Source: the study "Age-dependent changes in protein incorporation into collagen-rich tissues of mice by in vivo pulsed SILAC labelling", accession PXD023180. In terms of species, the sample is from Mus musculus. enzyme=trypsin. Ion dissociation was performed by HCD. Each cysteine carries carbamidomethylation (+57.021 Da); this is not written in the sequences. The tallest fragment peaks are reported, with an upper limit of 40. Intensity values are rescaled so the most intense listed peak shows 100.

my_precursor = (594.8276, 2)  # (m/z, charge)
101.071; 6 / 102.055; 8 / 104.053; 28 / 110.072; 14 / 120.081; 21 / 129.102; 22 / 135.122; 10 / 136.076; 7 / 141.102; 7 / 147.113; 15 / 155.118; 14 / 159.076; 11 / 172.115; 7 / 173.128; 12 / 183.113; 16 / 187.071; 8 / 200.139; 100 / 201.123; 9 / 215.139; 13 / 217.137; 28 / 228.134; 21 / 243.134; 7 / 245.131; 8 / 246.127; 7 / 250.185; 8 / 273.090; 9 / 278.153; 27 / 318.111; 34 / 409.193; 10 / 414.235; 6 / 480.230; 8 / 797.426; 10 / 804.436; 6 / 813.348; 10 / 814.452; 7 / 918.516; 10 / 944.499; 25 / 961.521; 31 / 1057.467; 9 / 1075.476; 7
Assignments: 814.452 is y7 | 961.521 is y8 +F | 228.134 is b2 +NI | 797.426 is y7-NH3 | 944.499 is y8-NH3 | 200.139 is a2 | 101.071 is imm Q | 120.081 is imm F
Peptide candidates:
1. NIFQR(cit)PLGSR (prob. 35%)
2. another sequence or form (prob. 65%)
Neutral mass: 1187.641 Da